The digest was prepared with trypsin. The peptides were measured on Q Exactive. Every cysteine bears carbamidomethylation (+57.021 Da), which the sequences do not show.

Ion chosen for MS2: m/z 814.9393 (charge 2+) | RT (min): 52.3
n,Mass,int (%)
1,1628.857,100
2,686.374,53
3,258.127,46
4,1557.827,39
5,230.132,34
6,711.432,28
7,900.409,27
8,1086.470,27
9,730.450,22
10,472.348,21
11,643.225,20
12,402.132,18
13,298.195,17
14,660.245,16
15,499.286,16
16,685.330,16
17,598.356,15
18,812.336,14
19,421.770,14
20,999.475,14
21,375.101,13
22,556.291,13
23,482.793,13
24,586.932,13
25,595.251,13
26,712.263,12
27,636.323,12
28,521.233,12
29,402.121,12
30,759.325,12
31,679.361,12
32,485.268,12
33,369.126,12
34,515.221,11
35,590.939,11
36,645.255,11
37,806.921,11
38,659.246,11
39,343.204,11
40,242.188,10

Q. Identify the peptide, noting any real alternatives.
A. AWNGDDIKDAAVLIK
ID confidence: very strong, 99%

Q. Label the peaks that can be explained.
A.
a2+ 230.132
b2+ 258.127
int NGDD 402.121
y4+ 472.348
b6+ 659.246
b13++ 685.330
y13++ 686.374
y7-H2O+ 711.432
b8+ 900.409
b10+ 1086.470
y14+ 1557.827
p+ 1628.857

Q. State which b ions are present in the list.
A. b2, b6, b8, b10 and b13.

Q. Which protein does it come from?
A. Aconitate hydratase, mitochondrial (CHLRE_01g042750v5, A0A2K3E7I5), residues 617 to 631.